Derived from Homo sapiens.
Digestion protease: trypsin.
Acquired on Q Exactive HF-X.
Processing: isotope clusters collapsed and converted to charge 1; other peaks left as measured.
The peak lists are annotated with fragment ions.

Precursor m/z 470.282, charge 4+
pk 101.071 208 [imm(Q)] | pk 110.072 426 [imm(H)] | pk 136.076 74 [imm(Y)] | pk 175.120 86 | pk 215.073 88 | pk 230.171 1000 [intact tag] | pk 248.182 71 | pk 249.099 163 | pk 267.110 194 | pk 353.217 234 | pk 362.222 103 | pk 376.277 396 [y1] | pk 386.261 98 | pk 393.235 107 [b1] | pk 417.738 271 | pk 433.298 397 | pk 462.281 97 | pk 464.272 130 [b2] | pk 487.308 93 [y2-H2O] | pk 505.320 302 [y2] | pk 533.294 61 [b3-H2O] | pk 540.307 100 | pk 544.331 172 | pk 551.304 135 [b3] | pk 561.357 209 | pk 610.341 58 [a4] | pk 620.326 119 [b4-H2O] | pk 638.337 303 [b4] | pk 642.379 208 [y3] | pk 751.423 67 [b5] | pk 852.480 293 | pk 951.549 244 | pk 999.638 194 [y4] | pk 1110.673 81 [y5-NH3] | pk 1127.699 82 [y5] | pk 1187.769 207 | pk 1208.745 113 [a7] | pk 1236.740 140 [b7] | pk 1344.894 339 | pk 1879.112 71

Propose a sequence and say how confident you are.
[TMT6plex]-YASSLQK[TMT6plex]HEK[TMT6plex], confident, 99%

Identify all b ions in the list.
b1, b2, b3, b4, b5 and b7.

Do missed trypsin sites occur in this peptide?
Cleavage was missed after K7, for a total of 1.

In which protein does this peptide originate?
Zinc finger protein 124 (ZNF124, Q15973), residues 273 to 282.

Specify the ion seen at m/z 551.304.
At m/z 551.304 the ion is b3, which denotes the first 3 residues (YAS), charge 1+.